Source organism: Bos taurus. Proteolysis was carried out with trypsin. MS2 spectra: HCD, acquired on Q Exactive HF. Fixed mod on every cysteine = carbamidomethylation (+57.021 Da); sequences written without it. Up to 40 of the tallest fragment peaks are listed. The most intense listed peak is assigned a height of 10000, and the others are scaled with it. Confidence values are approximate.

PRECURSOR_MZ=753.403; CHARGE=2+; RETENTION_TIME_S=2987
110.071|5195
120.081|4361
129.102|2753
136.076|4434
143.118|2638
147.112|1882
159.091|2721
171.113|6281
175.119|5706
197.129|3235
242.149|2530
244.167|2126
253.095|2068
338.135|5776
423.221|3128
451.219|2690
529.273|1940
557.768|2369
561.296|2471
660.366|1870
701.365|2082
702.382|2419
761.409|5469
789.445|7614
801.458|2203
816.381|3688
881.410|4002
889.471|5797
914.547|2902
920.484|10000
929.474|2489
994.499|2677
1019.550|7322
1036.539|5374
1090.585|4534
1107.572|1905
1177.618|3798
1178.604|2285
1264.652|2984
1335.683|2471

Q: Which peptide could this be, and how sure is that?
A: VAASSAVMGLIETTR (0.99)

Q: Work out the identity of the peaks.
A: 143.118 a2, 171.113 b2, 175.119 y1, 242.149 b3, 789.445 y7, 920.484 y8, 1019.550 y9, 1090.585 y10, 1177.618 y11, 1264.652 y12, 1335.683 y13

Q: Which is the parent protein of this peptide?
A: Enoyl-CoA hydratase domain-containing protein 2, mitochondrial (ECHDC2, Q2TBT3), residues 155 to 169.

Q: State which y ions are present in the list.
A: y1, y7, y8, y9, y10, y11, y12 and y13.

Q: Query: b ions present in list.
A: b2 and b3.

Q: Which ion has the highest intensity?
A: For m/z 920.484, the assignment is y8: the last 8 residues (MGLIETTR), charge 1+.